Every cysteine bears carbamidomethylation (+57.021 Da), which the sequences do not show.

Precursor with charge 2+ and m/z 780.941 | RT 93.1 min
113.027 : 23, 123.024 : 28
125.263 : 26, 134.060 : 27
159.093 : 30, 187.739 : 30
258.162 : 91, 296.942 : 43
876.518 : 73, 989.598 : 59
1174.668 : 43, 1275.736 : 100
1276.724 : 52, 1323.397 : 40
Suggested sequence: WVTGQLSLTSLSLR
ID confidence: 0.90
Competing matches: none in contention
Modified residues: none
Molecular formula: C70H117N19O21
Calculated mass: 1559.8671 Da
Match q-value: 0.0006
Source protein: Synaptosomal-associated protein 47 (SNAP47, Q5SQN1)
Taxon: Homo sapiens
Fragment annotation: imm. W (159.093), a2 (258.162), y8 (876.518), y9 (989.598), y11 (1174.668), y12 (1275.736)

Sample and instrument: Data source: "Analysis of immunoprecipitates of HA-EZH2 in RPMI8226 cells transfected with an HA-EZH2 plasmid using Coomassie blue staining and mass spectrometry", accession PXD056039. The analysed material came from Homo sapiens. The sample: strain: RPMI8226; material: myeloma cell line immunoprecipitate; genotype: transfected with HA-EZH2 plasmid; treatment: anti-HA immunoprecipitation (bait HA-EZH2); extract: anti-HA immunoprecipitate, SDS-PAGE gel band, trypsin digest. Protein cleavage by trypsin. Spectra were recorded on LTQ Orbitrap using HCD fragmentation.